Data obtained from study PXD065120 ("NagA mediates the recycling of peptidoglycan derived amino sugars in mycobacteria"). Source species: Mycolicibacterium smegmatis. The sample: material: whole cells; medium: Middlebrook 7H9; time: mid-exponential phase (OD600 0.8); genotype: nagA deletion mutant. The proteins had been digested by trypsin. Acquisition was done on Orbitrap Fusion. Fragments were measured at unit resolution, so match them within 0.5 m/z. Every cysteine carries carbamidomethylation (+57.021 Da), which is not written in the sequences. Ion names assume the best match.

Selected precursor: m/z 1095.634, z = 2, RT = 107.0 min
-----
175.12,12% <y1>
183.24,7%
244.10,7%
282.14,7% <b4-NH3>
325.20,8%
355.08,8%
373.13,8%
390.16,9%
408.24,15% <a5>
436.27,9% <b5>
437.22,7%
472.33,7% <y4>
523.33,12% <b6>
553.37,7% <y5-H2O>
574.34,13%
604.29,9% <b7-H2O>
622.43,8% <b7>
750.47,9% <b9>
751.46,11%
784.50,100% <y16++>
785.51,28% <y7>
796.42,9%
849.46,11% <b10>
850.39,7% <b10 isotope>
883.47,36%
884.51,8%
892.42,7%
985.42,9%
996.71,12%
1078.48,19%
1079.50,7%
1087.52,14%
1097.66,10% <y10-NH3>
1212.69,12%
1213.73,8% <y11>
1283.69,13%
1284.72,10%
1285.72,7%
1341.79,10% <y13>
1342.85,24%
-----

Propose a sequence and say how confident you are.
GALGHSVGAVGAVESILTVLALR
Conf.: 99%

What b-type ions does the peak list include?
b5, b6, b7, b9 and b10.

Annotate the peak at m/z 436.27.
For m/z 436.27, the assignment is b5: the first 5 residues (GALGH), charge 1+.